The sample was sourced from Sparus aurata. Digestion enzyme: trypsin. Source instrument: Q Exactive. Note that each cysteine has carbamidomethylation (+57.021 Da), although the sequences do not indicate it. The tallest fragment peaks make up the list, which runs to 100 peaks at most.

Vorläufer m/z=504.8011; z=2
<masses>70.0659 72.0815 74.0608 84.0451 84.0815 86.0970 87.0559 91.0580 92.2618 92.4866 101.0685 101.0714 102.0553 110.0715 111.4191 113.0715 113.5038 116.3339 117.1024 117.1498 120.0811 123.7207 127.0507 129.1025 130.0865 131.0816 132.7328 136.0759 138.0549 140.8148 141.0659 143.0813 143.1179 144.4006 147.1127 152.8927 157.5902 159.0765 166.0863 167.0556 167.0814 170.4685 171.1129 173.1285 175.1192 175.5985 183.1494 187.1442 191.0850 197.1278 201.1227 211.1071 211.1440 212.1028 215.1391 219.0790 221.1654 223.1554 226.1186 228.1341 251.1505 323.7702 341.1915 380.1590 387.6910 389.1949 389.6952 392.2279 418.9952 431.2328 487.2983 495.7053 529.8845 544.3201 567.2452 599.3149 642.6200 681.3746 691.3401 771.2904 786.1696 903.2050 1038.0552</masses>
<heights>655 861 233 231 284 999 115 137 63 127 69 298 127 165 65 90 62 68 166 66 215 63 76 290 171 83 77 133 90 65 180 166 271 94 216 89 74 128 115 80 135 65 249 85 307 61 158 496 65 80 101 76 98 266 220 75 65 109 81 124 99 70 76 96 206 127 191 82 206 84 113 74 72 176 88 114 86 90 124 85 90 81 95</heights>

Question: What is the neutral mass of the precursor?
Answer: (m/z − 1.00728) × 2 = 1007.588 Da.

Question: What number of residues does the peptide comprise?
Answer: Residue count: 8.

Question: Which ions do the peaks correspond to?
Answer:
m/z 86.10: L/I immonium
m/z 187.14: a2
m/z 175.12: y1
m/z 101.07: Q immonium
m/z 74.06: a1
m/z 84.05: Q-NH3 immonium
m/z 215.14: b2
m/z 544.32: y4
m/z 110.07: H immonium
m/z 681.37: y5
m/z 431.23: y3
m/z 197.13: b2-H2O
m/z 341.19: y5 2+

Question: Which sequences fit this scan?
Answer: TILHIQQR (high, 98%)

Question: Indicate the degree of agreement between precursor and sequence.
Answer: Computed m/z 504.8011, giving 0.0 ppm error.

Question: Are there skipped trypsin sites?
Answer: No.

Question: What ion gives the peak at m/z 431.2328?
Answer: The m/z 431.2328 peak is y3, meaning the last 3 residues (QQR), charge 1+.

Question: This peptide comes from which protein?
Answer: Galactokinase (galk1, A0A671VEI1), residues 364 to 371.